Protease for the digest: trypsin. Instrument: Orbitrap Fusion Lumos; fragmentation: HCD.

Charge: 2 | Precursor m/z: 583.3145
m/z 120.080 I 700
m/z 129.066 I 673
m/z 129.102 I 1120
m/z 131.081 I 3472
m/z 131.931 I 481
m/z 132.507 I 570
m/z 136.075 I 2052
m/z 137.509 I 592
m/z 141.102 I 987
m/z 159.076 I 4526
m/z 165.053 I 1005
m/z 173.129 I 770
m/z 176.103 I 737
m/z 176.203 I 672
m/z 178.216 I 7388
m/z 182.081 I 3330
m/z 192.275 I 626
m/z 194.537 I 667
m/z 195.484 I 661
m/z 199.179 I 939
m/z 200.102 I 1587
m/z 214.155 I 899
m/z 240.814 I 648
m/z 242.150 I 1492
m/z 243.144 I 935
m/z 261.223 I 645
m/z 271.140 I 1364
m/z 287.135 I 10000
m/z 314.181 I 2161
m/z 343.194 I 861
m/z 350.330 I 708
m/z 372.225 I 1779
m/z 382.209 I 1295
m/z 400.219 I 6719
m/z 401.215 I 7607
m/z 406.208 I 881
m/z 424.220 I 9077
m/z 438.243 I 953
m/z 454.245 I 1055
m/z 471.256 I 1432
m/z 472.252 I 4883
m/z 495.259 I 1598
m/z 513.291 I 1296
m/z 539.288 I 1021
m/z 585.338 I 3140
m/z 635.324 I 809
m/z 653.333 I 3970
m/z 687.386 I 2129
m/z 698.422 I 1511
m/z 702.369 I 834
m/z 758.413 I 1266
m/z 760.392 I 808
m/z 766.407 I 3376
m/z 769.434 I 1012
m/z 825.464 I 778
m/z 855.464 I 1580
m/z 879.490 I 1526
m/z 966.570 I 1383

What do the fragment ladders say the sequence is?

For precursor m/z 583.3145 and charge 2+: neutral mass 1164.614 Da.

Here is the y series, read from the C-terminus and starting from water plus a proton (19.018):
y1 182.081: +163.063 = Y
y? 424.220: +242.139 = a gap that may be E + L/I, or K + N (this step gives no order)
y? 495.259: +71.039 = A
y? 653.333: +158.074 = a gap that may be A + S, or G + T (this step gives no order)
y? 766.407: +113.074 = L/I
y? 879.490: +113.083 = L/I
Delta mass, final y ion to intact peptide (MH+): 286.13 = an unassigned stretch

The b ladder begins at 1.007 (a proton) and is read from the N-terminus:
b2 159.076: +158.069 = a gap that may be A + S, or G + T (this step gives no order)
b3 287.135: +128.059 = Q
b4 400.219: +113.084 = L/I

Together the steps give (158.069 Da)QLL(158.074 Da)A(242.139 Da)Y, with each open stretch written as its mass. Each L may be isoleucine.

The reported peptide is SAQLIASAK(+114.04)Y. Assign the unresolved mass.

158.069 Da is SA, whose residues add up to 158.069.
158.074 Da is AS, whose residues add up to 158.069.
242.139 Da is K(+114.04), whose residues add up to 242.138.
The whole peptide comes to 1164.614 Da, against 1164.614 measured.

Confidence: almost certain
Ions assigned: a2 at 131.081, imm(Y) at 136.075, b2 at 159.076, y1 at 182.081, internal AQ at 200.102, internal QL-CO at 214.155, internal QL at 242.150, b3 at 287.135, internal AK(+114.04) at 314.181, internal IASA at 343.194, a4 at 372.225, b4-H2O at 382.209, b4 at 400.219, internal SAK(+114.04) at 401.215, y2-H2O at 406.208, y2 at 424.220, internal ASAK(+114.04) at 472.252, y3 at 495.259, y5 at 653.333, y6 at 766.407, y7 at 879.490